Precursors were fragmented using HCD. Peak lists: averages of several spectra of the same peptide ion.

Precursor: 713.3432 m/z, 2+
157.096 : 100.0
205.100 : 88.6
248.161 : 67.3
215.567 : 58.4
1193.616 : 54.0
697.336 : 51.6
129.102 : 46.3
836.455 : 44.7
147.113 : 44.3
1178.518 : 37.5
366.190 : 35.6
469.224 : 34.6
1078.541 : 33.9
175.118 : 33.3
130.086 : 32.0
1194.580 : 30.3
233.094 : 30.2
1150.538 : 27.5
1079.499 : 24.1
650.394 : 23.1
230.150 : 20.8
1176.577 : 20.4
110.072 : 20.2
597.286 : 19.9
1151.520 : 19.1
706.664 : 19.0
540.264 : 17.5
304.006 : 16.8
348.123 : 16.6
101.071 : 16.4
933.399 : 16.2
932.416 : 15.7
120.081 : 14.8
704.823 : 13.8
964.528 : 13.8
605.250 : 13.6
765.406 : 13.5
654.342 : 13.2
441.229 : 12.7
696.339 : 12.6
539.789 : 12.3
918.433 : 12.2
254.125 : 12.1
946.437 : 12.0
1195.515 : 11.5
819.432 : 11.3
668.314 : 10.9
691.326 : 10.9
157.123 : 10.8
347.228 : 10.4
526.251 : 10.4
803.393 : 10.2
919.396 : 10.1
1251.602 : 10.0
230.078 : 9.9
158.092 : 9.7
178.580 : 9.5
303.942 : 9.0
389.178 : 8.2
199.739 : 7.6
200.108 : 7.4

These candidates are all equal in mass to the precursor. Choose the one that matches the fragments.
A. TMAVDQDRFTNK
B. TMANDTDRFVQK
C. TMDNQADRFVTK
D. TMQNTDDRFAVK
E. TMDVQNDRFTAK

TMDNQADRFVTK, candidate C. How many b and y ions does each candidate match? 4 for A, 5 for B, 16 for C, 4 for D and 7 for E.

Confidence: near certain, 99%
Peaks accounted for:
* 147.113 = y1
* 248.161 = y2
* 347.228 = y3
* 650.394 = y5
* 765.406 = y6
* 836.455 = y7
* 964.528 = y8
* 1078.541 = y9
* 539.789 = y9^2
* 1193.616 = y10
* 597.286 = y10^2
* 233.094 = b2
* 348.123 = b3
* 932.416 = b8
* 1079.499 = b9
* 1178.518 = b10
* 129.102 = y1-18
* 130.086 = y1-17
* 230.150 = y2-18
* 819.432 = y7-17
* 1176.577 = y10-17
* 205.100 = a2
* 1150.538 = a10
* 704.823 = precursor-17^2
* 230.078 = int DN
* 101.071 = imm. Q
* 120.081 = imm. F